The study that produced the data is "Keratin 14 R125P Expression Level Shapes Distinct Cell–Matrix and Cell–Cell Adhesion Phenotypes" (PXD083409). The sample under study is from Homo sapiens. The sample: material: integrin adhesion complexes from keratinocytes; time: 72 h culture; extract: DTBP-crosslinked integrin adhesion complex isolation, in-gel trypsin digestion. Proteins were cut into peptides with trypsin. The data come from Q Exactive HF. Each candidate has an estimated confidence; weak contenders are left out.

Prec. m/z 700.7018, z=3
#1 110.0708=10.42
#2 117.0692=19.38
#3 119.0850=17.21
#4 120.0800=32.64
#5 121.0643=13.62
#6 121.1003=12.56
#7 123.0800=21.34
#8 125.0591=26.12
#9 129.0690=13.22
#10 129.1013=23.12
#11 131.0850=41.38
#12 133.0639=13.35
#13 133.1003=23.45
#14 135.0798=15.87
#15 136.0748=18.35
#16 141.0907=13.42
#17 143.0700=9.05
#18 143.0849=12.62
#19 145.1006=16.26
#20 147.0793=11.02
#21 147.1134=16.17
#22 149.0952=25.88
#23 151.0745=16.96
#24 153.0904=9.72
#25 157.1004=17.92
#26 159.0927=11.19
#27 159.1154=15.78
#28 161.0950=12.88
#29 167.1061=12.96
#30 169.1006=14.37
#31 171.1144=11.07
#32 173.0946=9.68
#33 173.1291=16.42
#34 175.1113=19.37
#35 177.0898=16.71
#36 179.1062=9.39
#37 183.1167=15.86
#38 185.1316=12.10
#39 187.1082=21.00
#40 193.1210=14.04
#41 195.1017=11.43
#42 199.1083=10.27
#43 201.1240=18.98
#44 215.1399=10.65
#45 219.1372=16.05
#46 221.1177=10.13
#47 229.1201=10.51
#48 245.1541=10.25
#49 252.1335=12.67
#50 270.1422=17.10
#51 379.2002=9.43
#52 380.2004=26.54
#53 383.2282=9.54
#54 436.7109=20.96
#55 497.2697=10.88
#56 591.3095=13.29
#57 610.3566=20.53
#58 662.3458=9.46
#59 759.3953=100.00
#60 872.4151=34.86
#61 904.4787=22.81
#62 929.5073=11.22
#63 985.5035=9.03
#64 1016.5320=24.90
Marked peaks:
147.1134	y1 +K
591.3095	y5
662.3458	y6 +A
759.3953	y7 +P
380.2004	y7++
929.5073	y9 +GI
1016.5320	y10 +S
270.1422	b2 +(ac)-VQ
383.2282	b3 +L
497.2697	b4 +N
610.3566	b5 +L
872.4151	b7 +M(ox)D
985.5035	b8 +L
129.1013	y1-H2O
173.0946	y3-NH3++
252.1335	b2-H2O
Interpretation: (ac)-VQLNLM(ox)DLVSGIPATQSQK
P(correct): 85%
Alternative assignments: n/a
Mass error: -4.6 ppm
Share of listed intensity explained: 31%
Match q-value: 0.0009
From protein: Laminin subunit beta-3 (LAMB3, Q13751)
Protein's organism: Homo sapiens
Measured neutral mass: 2099.084 Da
Order not shown by the fragments: V1-Q2, M6-D7, G11-I12, T15-Q18